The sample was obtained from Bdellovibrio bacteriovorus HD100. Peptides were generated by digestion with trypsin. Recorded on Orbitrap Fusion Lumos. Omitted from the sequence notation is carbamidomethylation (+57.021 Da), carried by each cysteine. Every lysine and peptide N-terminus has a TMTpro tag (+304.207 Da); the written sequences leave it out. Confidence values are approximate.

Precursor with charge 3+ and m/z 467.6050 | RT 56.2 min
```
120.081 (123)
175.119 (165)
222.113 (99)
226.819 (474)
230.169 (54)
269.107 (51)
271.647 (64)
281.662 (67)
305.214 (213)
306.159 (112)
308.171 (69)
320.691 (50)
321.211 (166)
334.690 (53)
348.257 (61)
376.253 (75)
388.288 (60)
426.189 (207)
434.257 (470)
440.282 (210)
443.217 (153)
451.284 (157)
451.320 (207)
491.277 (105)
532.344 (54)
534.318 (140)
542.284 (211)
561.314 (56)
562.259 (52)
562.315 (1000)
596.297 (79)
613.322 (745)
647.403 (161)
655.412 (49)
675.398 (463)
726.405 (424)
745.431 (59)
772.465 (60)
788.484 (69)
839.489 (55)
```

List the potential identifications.
EQILAVHMR (99%)

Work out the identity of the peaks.
y1: 175.119
y3++: 222.113
int HM: 269.107
y4++: 271.647
intact tag: 305.214
y2: 306.159
int AVH: 308.171
y3-NH3: 426.189
b1: 434.257
y3: 443.217
a2: 534.318
y4: 542.284
b2: 562.315
y5-NH3: 596.297
y5: 613.322
a3: 647.403
b3: 675.398
y6: 726.405
b4: 788.484
y7: 839.489

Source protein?
ATP-dependent zinc metalloprotease FtsH 1 (ftsH1, Q6MLS7), residues 339 to 347.

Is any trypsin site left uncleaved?
Missed cleavages: none.